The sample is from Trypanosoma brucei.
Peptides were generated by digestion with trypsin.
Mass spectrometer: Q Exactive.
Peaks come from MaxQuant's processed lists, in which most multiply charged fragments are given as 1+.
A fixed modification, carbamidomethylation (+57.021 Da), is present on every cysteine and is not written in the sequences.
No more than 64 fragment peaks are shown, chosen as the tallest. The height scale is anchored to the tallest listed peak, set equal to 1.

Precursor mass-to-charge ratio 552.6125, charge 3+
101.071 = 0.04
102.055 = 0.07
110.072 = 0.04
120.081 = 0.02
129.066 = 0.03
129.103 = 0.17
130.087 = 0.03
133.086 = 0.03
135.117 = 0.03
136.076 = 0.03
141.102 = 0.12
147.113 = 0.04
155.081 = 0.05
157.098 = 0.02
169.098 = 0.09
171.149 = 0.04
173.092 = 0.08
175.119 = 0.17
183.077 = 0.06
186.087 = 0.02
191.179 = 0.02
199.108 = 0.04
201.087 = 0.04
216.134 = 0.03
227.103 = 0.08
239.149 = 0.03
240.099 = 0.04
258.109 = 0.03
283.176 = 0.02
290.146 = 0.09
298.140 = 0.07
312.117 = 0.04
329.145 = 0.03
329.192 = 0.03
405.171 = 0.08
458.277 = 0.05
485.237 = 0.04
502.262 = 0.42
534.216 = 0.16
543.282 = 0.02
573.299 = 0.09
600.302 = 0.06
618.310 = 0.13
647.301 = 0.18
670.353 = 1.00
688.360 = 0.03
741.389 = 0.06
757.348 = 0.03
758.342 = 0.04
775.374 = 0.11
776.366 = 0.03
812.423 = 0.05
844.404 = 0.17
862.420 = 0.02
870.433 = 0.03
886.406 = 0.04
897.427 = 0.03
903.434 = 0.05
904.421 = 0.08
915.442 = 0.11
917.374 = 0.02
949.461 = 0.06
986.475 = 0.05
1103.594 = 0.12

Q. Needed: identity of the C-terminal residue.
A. Arginine [R].

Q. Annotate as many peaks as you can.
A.
102.055 E immonium
141.102 internal AP-28
155.081 internal TA-18
169.098 internal AP
173.092 internal TA
175.119 y1
183.077 internal EA-18
199.108 b2-17
201.087 internal EA
216.134 b2
227.103 internal PE
298.140 internal APE
485.237 y4-17
502.262 y4
573.299 y5
600.302 b6-18
618.310 b6
670.353 y6
741.389 y7
812.423 y8
844.404 b8
897.427 b9-18
915.442 b9
986.475 b10

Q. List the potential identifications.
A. SKTETAPEAAPAPTER (near certain, 98%)

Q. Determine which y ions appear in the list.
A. y1, y4, y5, y6, y7 and y8.